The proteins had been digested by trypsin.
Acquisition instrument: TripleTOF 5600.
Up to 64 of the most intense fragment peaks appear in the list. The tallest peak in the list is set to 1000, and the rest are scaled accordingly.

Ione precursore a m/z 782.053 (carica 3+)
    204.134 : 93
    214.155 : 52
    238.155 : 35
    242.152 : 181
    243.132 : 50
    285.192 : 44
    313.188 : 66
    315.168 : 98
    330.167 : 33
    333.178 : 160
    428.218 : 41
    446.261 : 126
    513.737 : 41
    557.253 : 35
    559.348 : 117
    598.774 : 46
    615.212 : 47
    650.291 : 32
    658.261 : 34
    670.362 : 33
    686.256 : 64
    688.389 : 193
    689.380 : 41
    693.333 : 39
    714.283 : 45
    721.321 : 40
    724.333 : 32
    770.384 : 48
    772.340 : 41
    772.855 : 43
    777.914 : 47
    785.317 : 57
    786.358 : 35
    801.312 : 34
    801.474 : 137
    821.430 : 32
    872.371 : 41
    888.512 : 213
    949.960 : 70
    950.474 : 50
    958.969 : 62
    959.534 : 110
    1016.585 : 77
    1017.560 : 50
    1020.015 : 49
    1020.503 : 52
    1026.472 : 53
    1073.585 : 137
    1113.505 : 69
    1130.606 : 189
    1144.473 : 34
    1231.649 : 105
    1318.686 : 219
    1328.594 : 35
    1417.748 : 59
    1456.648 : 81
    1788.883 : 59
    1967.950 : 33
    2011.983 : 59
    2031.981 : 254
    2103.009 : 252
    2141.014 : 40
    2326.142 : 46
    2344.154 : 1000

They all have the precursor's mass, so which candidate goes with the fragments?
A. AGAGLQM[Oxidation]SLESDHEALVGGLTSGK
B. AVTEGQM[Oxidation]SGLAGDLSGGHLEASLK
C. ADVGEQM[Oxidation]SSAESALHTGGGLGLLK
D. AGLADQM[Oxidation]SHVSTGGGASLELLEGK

D, peptide AGLADQM[Oxidation]SHVSTGGGASLELLEGK. Matching b and y ions: 2 for A, 0 for B, 0 for C and 32 for D.

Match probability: 99%
Marked peaks: 204.134 y2, 333.178 y3, 446.261 y4, 559.348 y5, 688.389 y6, 801.474 y7, 888.512 y8, 959.534 y9, 1073.585 y11, 1130.606 y12, 1231.649 y13, 1318.686 y14, 1417.748 y15, 777.914 y16++, 821.430 y17++, 1788.883 y18, 958.969 y19++, 2031.981 y20, 2103.009 y21, 242.152 b3, 313.188 b4, 428.218 b5, 1026.472 b10, 513.737 b10++, 1113.505 b11, 557.253 b11++, 1328.594 b14, 1456.648 b16, 772.340 b17++, 949.960 b20++, 2011.983 b21, 2141.014 b22, 315.168 y3-H2O, 950.474 y19-NH3++, 598.774 b12-H2O++, 214.155 a3, 285.192 a4, 2344.154 p, 243.132 LE internal, 330.167 SLE internal